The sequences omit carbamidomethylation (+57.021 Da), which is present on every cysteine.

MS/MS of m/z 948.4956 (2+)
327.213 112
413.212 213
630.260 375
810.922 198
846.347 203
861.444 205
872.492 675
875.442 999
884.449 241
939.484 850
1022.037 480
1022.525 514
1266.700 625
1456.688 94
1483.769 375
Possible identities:
1. GIRLPLTWLSEGCHEK (confidence 90%)
Molecular formula: C84H134N24O24S
Monoisotopic mass: 1894.9724 Da
Precursor mass error: +2.3 ppm
Bond coverage: 7 of 15
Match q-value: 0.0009
Protein: 4-hydroxy-tetrahydrodipicolinate synthase (dapA, Q88NH2)
Location: 268-283
Species: Pseudomonas putida
Stretches of unproven order: G1-R3, P5-L9, S10-E11, G12-C13
What each peak is: b15++ 875.442, parent-H2O++ 939.484, b11+ 1266.700, y5+ 630.260, b13+ 1483.769, y3+ 413.212, y7+ 846.347, b14++ 810.922, b3+ 327.213, y12+ 1456.688

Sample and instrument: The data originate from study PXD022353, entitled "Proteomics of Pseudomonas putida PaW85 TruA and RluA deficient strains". The sample was obtained from Pseudomonas putida KT2440. Conditions of this sample: strain: PaW85 (KT2440 isogenic); material: whole cells; genotype: wild type; medium: M9 glucose + casamino acids; time: mid-log phase. Digestion enzyme: trypsin. Acquisition instrument: LTQ Orbitrap XL.